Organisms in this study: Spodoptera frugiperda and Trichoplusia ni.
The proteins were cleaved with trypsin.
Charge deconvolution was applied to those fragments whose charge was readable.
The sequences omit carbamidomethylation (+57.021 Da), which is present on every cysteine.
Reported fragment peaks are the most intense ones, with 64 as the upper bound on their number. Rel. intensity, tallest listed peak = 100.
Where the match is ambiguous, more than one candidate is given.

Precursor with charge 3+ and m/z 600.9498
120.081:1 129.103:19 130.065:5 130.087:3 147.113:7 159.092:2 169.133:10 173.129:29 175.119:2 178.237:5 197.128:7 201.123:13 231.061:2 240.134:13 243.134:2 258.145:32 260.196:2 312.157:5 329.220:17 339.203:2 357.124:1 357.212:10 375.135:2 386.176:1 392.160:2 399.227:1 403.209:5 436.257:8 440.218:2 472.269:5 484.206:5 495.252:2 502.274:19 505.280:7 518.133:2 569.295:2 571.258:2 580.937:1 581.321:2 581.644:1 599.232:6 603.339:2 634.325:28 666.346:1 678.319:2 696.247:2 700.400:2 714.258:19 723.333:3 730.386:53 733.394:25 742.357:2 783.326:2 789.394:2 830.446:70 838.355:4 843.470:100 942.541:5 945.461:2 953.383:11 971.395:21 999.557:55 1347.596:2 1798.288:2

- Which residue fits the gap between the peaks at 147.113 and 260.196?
  The spacing comes out at 113.083. That corresponds to leucine or isoleucine (L/I), residue mass 113.084.

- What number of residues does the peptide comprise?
  It has 16 residues.

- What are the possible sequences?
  {"EKPVDGDDDPVENMLK": "98%"}

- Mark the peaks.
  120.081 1 unknown
129.103 19 y1-H2O
130.065 5 unknown
130.087 3 y1-NH3
147.113 7 y1
159.092 2 unknown
169.133 10 unknown
173.129 29 unknown
175.119 2 unknown
178.237 5 unknown
197.128 7 unknown
201.123 13 unknown
231.061 2 unknown
240.134 13 b2-H2O
243.134 2 unknown
258.145 32 b2
260.196 2 y2
312.157 5 internal PVD
329.220 17 unknown
339.203 2 unknown
357.124 1 internal ENM-H2O
357.212 10 unknown
375.135 2 internal ENM
386.176 1 unknown
392.160 2 unknown
399.227 1 unknown
403.209 5 unknown
436.257 8 b4-H2O
440.218 2 internal PVEN
472.269 5 unknown
484.206 5 internal PVDGD
495.252 2 unknown
502.274 19 unknown
505.280 7 y4
518.133 2 unknown
569.295 2 b5
571.258 2 internal PVENM
580.937 1 unknown
581.321 2 unknown
581.644 1 unknown
599.232 6 internal PVDGDD
603.339 2 unknown
634.325 28 y5
666.346 1 unknown
678.319 2 unknown
696.247 2 unknown
700.400 2 unknown
714.258 19 unknown
723.333 3 b7-H2O
730.386 53 unknown
733.394 25 y6
742.357 2 unknown
783.326 2 unknown
789.394 2 unknown
830.446 70 y7
838.355 4 b8-H2O
843.470 100 unknown
942.541 5 unknown
945.461 2 y8
953.383 11 b9-H2O
971.395 21 b9
999.557 55 unknown
1347.596 2 unknown
1798.288 2 unknown

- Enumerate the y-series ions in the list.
  y1, y2, y4, y5, y6, y7 and y8.